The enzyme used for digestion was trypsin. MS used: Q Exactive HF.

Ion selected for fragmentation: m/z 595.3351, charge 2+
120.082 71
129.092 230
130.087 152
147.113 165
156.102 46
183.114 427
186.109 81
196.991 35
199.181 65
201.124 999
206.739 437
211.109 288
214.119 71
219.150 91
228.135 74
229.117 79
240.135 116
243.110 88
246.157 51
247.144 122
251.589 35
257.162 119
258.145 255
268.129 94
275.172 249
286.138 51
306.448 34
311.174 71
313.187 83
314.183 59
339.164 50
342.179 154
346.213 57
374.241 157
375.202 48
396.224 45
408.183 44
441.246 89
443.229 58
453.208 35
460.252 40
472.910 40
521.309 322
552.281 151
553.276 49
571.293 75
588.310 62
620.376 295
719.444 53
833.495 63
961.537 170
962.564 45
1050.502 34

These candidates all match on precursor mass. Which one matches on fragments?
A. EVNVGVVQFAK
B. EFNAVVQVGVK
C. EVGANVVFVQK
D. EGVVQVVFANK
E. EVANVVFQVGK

Choice C (EVGANVVFVQK). How many b and y ions does each candidate match? 4 for A, 1 for B, 10 for C, 2 for D and 3 for E.

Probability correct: 0.99
Ion assignments:
120.082 imm. F
130.087 y_1-NH3
147.113 y_1
201.124 a_2
211.109 b_2-H2O
214.119 int NV
219.150 int VF-CO
228.135 int VQ
229.117 b_2
243.110 int GAN
247.144 int VF
257.162 y_2-H2O
258.145 a_3
268.129 b_3-H2O
275.172 y_2
286.138 b_3
313.187 int NVV
339.164 b_4-H2O
342.179 int VGAN
346.213 int VVF
374.241 y_3
375.202 int FVQ
453.208 b_5-H2O
460.252 int NVVF
521.309 y_4
552.281 b_6-H2O
620.376 y_5
719.444 y_6
833.495 y_7
961.537 y_9